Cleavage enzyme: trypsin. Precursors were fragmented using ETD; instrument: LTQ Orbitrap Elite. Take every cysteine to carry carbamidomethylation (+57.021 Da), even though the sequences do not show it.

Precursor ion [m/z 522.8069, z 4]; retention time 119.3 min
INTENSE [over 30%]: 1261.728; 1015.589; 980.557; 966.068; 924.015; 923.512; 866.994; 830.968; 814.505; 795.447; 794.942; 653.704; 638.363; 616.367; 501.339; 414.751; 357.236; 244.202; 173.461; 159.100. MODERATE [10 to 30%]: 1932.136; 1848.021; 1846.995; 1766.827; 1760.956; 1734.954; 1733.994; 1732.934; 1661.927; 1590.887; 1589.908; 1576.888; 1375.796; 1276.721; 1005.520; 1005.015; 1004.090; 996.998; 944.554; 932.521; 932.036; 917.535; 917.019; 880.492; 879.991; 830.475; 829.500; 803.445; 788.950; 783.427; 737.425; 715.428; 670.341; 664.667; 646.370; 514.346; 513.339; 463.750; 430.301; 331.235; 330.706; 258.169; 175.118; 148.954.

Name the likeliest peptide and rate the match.
ILSVADVVVPGHGAPFRVVR
Estimated confidence: 0.99

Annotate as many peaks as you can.
z1: 159.100
y1: 175.118
c2: 244.202
z2: 258.169
z5(2+): 330.706
c3: 331.235
z3: 357.236
z7(2+): 414.751
c4: 430.301
c5: 501.339
z4: 513.339
z4+H: 514.346
c6: 616.367
z12(2+): 638.363
z19(3+): 653.704
c7: 715.428
z14(2+): 737.425
c16(2+): 788.950
z15(2+): 794.942
z15(2+) 13C: 795.447
c8: 814.505
z7+H: 829.500
z16(2+): 830.475
c17(2+): 866.994
z17(2+): 879.991
z17(2+) 13C: 880.492
z18(2+): 923.512
z18(2+) 13C: 924.015
c19(2+): 966.068
c13: 1261.728
z12+H: 1276.721
z13+H: 1375.796
c16: 1576.888

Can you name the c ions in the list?
c2, c3, c4, c5, c6, c7, c8, c13, c16, c17 and c19.